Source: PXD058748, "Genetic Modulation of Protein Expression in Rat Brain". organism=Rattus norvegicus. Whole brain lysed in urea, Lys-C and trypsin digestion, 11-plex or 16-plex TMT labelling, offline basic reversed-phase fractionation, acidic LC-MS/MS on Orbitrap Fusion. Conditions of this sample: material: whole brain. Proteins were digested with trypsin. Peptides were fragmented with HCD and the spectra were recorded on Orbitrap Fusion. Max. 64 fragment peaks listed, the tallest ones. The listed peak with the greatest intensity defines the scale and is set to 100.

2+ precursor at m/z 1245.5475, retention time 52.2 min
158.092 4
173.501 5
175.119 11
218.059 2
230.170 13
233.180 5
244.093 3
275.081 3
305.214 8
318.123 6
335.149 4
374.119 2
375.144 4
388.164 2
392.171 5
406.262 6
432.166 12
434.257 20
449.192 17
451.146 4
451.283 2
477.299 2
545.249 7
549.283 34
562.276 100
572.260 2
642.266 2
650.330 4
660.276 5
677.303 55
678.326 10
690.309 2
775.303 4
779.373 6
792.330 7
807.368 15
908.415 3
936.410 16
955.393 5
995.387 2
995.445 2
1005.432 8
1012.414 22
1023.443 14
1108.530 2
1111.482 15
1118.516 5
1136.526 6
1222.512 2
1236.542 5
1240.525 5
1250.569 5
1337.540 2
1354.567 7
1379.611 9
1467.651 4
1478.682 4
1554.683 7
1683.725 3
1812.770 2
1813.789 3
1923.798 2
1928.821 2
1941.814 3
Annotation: 158.09 -> y1-NH3; 175.12 -> y1; 218.06 -> internal-GC(cam); 244.09 -> internal-NE; 275.08 -> internal-GGC(cam); 305.21 -> whole tag; 318.12 -> y2-NH3; 335.15 -> y2; 374.12 -> internal-DEE; 375.14 -> y3-NH3; 388.16 -> internal-IGGC(cam); 392.17 -> y3; 406.26 -> a1; 432.17 -> y4-NH3; 434.26 -> b1; 449.19 -> y4; 451.15 -> internal-GYDD; 545.25 -> y5-NH3; 549.28 -> b2; 562.28 -> y5; 650.33 -> a3; 660.28 -> y6-NH3; 677.30 -> y6; 678.33 -> b3; 775.30 -> y7-NH3; 779.37 -> a4; 792.33 -> y7; 807.37 -> b4; 908.42 -> a5; 936.41 -> b5; 955.39 -> y8; 995.39 -> y9-NH3; 995.45 -> a6; 1005.43 -> b6-H2O; 1012.41 -> y9; 1023.44 -> b6; 1108.53 -> a7; 1111.48 -> y10; 1118.52 -> b7-H2O; 1136.53 -> b7; 1222.51 -> y11-H2O; 1236.54 -> precursor-H2O++; 1240.53 -> y11; 1250.57 -> b8; 1337.54 -> y12-NH3; 1354.57 -> y12; 1379.61 -> b9; 1467.65 -> y13; 1478.68 -> b10; 1554.68 -> y14; 1683.73 -> y15; 1812.77 -> y16; 1813.79 -> b13; 1923.80 -> y17-H2O; 1928.82 -> b14; 1941.81 -> y17
Proposed peptide: (tmtpro)-EDEEESLNEVGYDDIGGC(cam)R
How sure: secure
Not ruled out: nothing close
Modified residues: a TMTpro tag on the N-terminus and carbamidomethylation on C18
Formula: C95[13C]7H157N25[15N]2O43S
Precursor error: -0.8 ppm
Cleavages seen: 18 of 18
Protein: Transitional endoplasmic reticulum ATPase (Vcp, P46462)
Taxon: Rattus norvegicus